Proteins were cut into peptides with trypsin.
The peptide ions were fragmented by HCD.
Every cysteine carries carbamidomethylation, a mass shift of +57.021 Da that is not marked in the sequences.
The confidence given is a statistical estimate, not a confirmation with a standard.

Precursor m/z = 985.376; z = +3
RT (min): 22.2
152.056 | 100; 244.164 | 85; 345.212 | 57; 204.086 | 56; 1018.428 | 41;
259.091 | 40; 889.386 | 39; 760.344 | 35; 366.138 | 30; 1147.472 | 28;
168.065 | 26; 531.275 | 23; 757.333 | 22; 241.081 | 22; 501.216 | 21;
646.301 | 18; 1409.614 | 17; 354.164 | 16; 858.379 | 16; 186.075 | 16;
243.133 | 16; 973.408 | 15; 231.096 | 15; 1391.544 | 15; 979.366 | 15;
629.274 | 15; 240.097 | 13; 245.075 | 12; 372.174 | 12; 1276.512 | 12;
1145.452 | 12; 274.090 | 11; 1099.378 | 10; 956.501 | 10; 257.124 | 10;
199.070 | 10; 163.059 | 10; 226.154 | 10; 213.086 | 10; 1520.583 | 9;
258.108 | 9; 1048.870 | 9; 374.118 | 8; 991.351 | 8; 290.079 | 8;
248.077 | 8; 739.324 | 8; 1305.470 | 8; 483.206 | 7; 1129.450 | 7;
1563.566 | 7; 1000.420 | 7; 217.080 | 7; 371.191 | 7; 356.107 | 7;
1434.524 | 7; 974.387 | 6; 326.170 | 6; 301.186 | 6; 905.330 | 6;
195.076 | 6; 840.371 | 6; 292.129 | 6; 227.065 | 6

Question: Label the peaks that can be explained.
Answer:
y2: 244.164
y3: 345.212
y9: 1018.428
b2: 259.091
y8: 889.386
y7: 760.344
y10: 1147.472
y5: 531.275
b6: 757.333
b2-H2O: 241.081
b4: 501.216
y6: 646.301
b3-H2O: 354.164
b7: 858.379
EL internal: 243.133
b8: 973.408
a2: 231.096
y12: 1391.544
parent-H2O(3+): 979.366
b5: 629.274
EQ-H2O internal: 240.097
ED internal: 245.075
b3: 372.174
y11: 1276.512
b10: 1145.452
QQ internal: 257.124
TD-H2O internal: 199.070
y2-H2O: 226.154
y13: 1520.583
EQ internal: 258.108
y18(2+): 1048.870
EED internal: 374.118
y17(2+): 991.351
CE internal: 290.079
b6-H2O: 739.324
b4-H2O: 483.206
y10-H2O: 1129.450
b13: 1563.566
y9-H2O: 1000.420
TD internal: 217.080
LEQ internal: 371.191
EED-H2O internal: 356.107
b12: 1434.524
y15(2+): 905.330
b7-H2O: 840.371
ED-H2O internal: 227.065

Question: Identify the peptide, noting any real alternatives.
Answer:
1. EELEQQTDGDCEEDEEEENDGETPK (confidence 0.99)

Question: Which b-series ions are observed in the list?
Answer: b2, b3, b4, b5, b6, b7, b8, b10, b12 and b13.